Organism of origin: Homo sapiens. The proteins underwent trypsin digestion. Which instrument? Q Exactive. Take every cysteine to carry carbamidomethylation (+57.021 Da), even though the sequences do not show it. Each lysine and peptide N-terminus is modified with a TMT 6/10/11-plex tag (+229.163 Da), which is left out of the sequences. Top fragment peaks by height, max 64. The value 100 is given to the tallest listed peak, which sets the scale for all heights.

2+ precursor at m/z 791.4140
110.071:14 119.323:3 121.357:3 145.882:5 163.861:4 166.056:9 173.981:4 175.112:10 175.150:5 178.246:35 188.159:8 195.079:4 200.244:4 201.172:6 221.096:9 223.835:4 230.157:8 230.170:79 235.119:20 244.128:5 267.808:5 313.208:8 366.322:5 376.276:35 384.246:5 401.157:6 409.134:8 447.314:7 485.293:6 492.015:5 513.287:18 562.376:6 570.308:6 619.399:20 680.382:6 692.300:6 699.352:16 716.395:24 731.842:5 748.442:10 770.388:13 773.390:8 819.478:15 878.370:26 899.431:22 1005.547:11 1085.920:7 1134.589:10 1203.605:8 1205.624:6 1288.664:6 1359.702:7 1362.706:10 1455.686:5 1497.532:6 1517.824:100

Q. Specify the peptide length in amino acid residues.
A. 11 residues long.

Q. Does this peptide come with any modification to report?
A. Yes. Present: oxidation on M1.

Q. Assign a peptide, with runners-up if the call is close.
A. M(+15.99)AEGEAEGSVK
Est. probability: 99%

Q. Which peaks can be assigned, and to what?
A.
376.276: y1
562.376: y3
619.399: y4
748.442: y5
819.478: y6
1005.547: y8
1134.589: y9
1205.624: y10
384.246: b2-CH4SO
513.287: b3-CH4SO
570.308: b4-CH4SO
699.352: b5-CH4SO
770.388: b6-CH4SO
899.431: b7-CH4SO
230.170: intact tag

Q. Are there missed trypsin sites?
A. No, none.